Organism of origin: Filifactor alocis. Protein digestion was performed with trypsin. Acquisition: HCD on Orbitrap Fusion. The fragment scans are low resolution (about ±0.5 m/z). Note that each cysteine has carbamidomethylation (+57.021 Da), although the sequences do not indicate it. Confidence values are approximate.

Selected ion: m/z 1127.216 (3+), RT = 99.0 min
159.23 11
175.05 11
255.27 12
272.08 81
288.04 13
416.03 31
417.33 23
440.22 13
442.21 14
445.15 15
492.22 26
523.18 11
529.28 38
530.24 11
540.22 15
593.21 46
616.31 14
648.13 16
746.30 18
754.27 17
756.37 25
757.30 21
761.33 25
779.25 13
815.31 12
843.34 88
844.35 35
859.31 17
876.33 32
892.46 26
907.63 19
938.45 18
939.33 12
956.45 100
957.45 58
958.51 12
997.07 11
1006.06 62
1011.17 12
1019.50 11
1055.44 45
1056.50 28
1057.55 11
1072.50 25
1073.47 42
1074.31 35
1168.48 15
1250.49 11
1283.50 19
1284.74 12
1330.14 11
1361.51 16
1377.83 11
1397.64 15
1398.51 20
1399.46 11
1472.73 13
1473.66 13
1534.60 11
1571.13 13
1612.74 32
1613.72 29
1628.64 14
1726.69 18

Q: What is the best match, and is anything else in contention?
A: SAEQISYIGNGEELYLSQNDLVISYTGYPR, 0.99

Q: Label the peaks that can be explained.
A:
175.05 y1
272.08 y2
288.04 b3
416.03 b4
492.22 y4
529.28 b5
530.24 b5 iso1
593.21 y5
616.31 b6
746.30 b14++
756.37 y6
761.33 b7-H2O
779.25 b7
843.34 y7
844.35 y7 iso1
892.46 b8
938.45 y8-H2O
939.33 y8-H2O iso1
956.45 y8
957.45 y8 iso1
1055.44 y9
1056.50 y9 iso1
1168.48 y10
1283.50 y11
1361.51 b13-NH3
1397.64 y12
1612.74 y14
1613.72 y14 iso1

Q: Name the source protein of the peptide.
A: Beta propeller domain protein (HMPREF0389_01149, D6GSR2), residues 356 to 385.

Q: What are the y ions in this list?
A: y1, y2, y4, y5, y6, y7, y8, y9, y10, y11, y12 and y14.

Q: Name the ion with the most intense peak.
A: The peak at m/z 956.45 belongs to y8, i.e. the last 8 residues (ISYTGYPR), charge 1+.

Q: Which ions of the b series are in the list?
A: b3, b4, b5, b6, b7, b8 and b14.